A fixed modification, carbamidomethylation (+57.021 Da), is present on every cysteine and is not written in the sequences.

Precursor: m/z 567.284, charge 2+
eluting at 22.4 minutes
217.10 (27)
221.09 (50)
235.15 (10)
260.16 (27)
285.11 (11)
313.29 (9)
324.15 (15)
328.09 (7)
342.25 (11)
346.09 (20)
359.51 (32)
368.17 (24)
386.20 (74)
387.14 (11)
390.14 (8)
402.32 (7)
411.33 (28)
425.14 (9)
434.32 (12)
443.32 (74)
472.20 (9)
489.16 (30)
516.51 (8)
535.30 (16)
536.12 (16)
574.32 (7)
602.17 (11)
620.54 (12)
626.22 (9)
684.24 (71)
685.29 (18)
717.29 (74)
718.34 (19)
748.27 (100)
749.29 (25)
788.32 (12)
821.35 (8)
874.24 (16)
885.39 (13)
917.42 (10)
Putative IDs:
1) TDEAPMVSKR (99%)
Formula: C46H80N14O17S
Explained intensity: 27%
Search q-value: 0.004
Observed mass: 1132.553 Da
Peptide ends: one end was not made by the enzyme
Fragment annotation:
717.29 y6
359.51 y6^2+
489.16 y4
217.10 b2
346.09 b3
718.34 y6 M+1
788.32 y7
285.11 y2-H2O
917.42 y8
472.20 y4-NH3
390.14 y3
328.09 b3-H2O

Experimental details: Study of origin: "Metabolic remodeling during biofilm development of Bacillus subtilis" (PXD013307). The sample was prepared from Bacillus subtilis subsp. subtilis NCIB 3610 = ATCC 6051 = DSM 10. The proteins had been digested by trypsin. The spectra were recorded with HCD fragmentation. Fragment tolerance: 0.5 m/z.